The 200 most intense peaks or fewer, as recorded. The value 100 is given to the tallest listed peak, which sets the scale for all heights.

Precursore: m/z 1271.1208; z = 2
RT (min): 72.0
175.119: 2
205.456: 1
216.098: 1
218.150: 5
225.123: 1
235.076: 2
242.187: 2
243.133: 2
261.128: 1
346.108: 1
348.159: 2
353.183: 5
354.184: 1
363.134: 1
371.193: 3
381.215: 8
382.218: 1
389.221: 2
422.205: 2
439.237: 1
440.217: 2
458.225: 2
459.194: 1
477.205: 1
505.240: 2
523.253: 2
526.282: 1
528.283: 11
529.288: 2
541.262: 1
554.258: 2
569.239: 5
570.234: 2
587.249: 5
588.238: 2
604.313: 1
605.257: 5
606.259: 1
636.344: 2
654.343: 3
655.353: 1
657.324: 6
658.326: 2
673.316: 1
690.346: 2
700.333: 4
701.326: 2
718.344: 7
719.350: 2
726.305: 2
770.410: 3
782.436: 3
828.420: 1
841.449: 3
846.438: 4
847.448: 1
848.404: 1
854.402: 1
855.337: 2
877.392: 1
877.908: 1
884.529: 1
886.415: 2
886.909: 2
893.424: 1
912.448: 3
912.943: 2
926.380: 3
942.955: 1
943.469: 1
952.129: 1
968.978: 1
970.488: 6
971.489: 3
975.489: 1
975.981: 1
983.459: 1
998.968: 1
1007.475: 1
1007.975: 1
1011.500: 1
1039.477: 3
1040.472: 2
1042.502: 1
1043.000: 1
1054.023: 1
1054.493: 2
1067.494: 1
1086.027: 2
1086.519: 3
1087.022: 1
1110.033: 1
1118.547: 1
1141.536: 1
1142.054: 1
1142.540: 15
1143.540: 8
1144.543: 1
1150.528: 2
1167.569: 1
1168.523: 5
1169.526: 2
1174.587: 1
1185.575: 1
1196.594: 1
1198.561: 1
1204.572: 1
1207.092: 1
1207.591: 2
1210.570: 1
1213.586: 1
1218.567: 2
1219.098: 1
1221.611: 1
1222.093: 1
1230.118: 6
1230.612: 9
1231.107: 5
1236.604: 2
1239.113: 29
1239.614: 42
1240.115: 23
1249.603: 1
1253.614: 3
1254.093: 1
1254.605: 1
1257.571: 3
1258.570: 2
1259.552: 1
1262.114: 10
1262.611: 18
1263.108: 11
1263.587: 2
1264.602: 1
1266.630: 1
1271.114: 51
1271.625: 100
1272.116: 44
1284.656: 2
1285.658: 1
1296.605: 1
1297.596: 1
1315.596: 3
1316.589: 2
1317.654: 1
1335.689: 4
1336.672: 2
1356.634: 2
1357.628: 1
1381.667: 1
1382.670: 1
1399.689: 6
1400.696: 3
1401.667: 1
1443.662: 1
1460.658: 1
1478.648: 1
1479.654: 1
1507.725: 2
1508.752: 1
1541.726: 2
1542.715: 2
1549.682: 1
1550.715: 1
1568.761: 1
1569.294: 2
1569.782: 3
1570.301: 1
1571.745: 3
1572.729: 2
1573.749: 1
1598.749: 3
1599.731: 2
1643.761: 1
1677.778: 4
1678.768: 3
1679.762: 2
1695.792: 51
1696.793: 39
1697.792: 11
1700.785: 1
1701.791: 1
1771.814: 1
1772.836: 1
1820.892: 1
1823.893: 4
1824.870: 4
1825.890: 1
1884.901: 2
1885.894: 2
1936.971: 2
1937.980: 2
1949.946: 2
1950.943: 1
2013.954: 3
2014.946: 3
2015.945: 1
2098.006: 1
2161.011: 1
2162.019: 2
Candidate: ELQSM[Oxidation]LKPGGQVDGDEALEFYAK [99%]
Molecular formula: C111H173N27O39S; Precursor error: +6.5 ppm; Matched intensity: 81%; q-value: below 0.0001; Organism: Homo sapiens; Measured neutral mass: 2540.227 Da; Order not shown by the fragments: E1-L2, G10-Q11, G14-D15, A22-K23
Explained peaks:
mz,ion
216.098,internal QS
218.150,y2
225.123,b2-18
235.076,internal SM[Oxidation]
242.187,internal LK
243.133,b2
261.128,internal M[Oxidation]L
348.159,internal SM[Oxidation]L
353.183,b3-18
354.184,b3-18 M+1
363.134,internal QSM[Oxidation]
371.193,b3
381.215,y3
382.218,y3 M+1
389.221,internal M[Oxidation]LK
440.217,b4-18
458.225,b4
528.283,y4
529.288,y4 M+1
541.262,b5-64
554.258,internal PGGQVD
587.249,b5-18
588.238,b5-17
605.257,b5
606.259,b5 M+1
654.343,b6-64
657.324,y5
658.326,y5 M+1
690.346,a6
700.333,b6-18
701.326,b6-17
718.344,b6
719.350,b6 M+1
770.410,y6
828.420,b7-18
841.449,y7
846.438,b7
847.448,b7 M+1
848.404,y16(2+)
877.908,b17-17(2+)
886.415,b17(2+)
886.909,b17(2+) M+1
912.448,y17(2+)
912.943,y17(2+) M+1
942.955,b18(2+)
968.978,y18(2+)
970.488,y8
971.489,y8 M+1
998.968,b19-17(2+)
1007.475,b19(2+)
1007.975,b19(2+) M+1
1042.502,y19(2+)
1043.000,y19(2+) M+1
1054.023,y20-64(2+)
1067.494,y9-18
1086.027,y20(2+)
1086.519,y20(2+) M+1
1087.022,y20(2+) M+2
1141.536,y21-17(2+)
1142.540,y10
1143.540,y10 M+1
1144.543,y10 M+2
1167.569,b11-18
1239.113,precursor-64(2+)
1239.614,precursor-64(2+) M+1
1240.115,precursor-64(2+) M+2
1257.571,y11
1258.570,y11 M+1
1262.114,precursor-18(2+)
1262.611,precursor-17(2+)
1263.108,precursor-17(2+) M+1
1271.114,precursor(2+)
1271.625,precursor(2+) M+1
1272.116,precursor(2+) M+2
1284.656,b12
1285.658,b12 M+1
1335.689,b13-64
1356.634,y12
1357.628,y12 M+1
1381.667,b13-18
1382.670,b13-18 M+1
1399.689,b13
1400.696,b13 M+1
1541.726,y14
1571.745,b15
1598.749,y15
1677.778,y16-18
1678.768,y16-18 M+1
1679.762,y16-18 M+2
1695.792,y16
1696.793,y16 M+1
1697.792,y16 M+2
1700.785,b16
1701.791,b16 M+1
1771.814,b17
1823.893,y17
1884.901,b18
1885.894,b18 M+1
1936.971,y18
1937.980,y18 M+1
1949.946,b19-64
1950.943,b19-64 M+1
2013.954,b19
2014.946,b19 M+1
2015.945,b19 M+2
2161.011,b20
2162.019,b20 M+1

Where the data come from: The origin of the sample is Homo sapiens. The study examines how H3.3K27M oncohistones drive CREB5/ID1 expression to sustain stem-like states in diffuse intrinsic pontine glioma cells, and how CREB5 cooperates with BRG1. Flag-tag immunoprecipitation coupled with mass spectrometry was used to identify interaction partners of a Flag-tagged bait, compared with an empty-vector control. Sample details: material: anti-Flag immunoprecipitate from whole-cell lysate; extract: Flag affinity pull-down, SDS-PAGE gel bands. The protein sample was treated with trypsin for digestion. Instrument used: Q Exactive HF. Fragmentation used: HCD.